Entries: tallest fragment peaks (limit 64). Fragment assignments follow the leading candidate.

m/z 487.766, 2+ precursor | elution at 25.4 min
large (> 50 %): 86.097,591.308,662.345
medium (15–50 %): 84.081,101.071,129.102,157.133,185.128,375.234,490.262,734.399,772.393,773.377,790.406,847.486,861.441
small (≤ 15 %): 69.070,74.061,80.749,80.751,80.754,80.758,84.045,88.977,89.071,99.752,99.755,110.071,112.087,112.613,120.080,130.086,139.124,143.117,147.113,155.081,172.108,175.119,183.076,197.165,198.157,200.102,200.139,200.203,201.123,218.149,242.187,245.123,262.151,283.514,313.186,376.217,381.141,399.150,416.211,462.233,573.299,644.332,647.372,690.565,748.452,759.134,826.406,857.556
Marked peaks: 86.097 -> immonium L/I | 662.345 -> y6 | 591.308 -> y5 | 861.441 -> y8 | 790.406 -> y7 | 375.234 -> y3 | 157.133 -> a2 | 773.377 -> y7-NH3 | 101.071 -> immonium Q | 772.393 -> y7-H2O | 185.128 -> b2 | 490.262 -> y4 | 200.102 -> internal AQ | 84.045 -> immonium Q-NH3 | 262.151 -> y2 | 175.119 -> y1 | 313.186 -> b3 | 644.332 -> y6-H2O | 172.108 -> internal AQ-CO | 74.061 -> immonium T | 201.123 -> internal IS | 573.299 -> y5-H2O | 112.087 -> immonium R-NH3 | 245.123 -> y2-NH3
Candidate sequences:
* IAQATDISR (prob. 0.99)
Modifications: none | Chemical formula: C40H71N13O15 | Calculated monoisotopic mass: 973.5193 Da | Bonds covered: 8 of 8 | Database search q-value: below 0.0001 | From protein: Dolichyl-diphosphooligosaccharide--protein glycosyltransferase subunit 2 (G4LWX4) | Protein positions: 566-574 | Measured neutral mass: 973.517 Da
Another precursor seems to contribute: KLSSALSAAK (2+, m/z 488.29): 147.113 -> y1 | 218.149 -> y2 | 242.187 -> b2 | 376.217 -> y4 | 647.372 -> y7 | 734.399 -> y8 | 847.486 -> y9

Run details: The sample was sourced from Schistosoma mansoni. Recorded for this sample: material: esophageal fragment of adult worm; time: adult, 45 days after mouse infection. Proteolytic enzyme: trypsin. Measurements were performed with Q Exactive HF as the instrument.